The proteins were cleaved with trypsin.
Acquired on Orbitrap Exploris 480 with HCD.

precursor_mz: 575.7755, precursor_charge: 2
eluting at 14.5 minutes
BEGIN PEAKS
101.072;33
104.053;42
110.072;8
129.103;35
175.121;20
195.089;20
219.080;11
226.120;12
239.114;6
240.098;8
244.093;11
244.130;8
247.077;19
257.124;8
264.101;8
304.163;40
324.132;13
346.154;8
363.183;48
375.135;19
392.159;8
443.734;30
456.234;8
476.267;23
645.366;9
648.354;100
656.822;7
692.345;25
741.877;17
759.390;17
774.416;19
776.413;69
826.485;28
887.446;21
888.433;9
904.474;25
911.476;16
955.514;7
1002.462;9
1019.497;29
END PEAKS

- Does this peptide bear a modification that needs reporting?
  The answer is no.

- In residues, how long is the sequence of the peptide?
  10 residues.

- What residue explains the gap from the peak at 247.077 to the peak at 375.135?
  That is a gap of 128.058, so it matches glutamine (Q) (residue mass 128.059).

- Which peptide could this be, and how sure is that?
  MDQQATIGMR [almost certain, 99%]

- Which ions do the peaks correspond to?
  y6 = 648.354 | y7 = 776.413 | y3 = 363.183 | immonium M = 104.053 | immonium Q = 101.072 | y8-H2O++ = 443.734 | y9 = 1019.497 | y8 = 904.474 | y4 = 476.267 | y8-NH3 = 887.446 | y1 = 175.121 | b3 = 375.135 | b2 = 247.077 | y7-NH3 = 759.390 | int(DQ) = 244.093 | a2 = 219.080 | y9-NH3 = 1002.462 | int(QQ) = 257.124 | y3-NH3 = 346.154

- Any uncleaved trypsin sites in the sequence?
  No, none.

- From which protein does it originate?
  Iron transporter FeoA (C3Y92_08995, A0A4P6HJG9, Solidesulfovibrio carbinolicus), residues 1 to 10.

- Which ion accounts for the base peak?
  The peak at m/z 648.354 is assigned to y6, which represents the last 6 residues (ATIGMR), charge 1+.

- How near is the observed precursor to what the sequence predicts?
  Since the calculated m/z is 575.7708, the error works out to +8.1 ppm.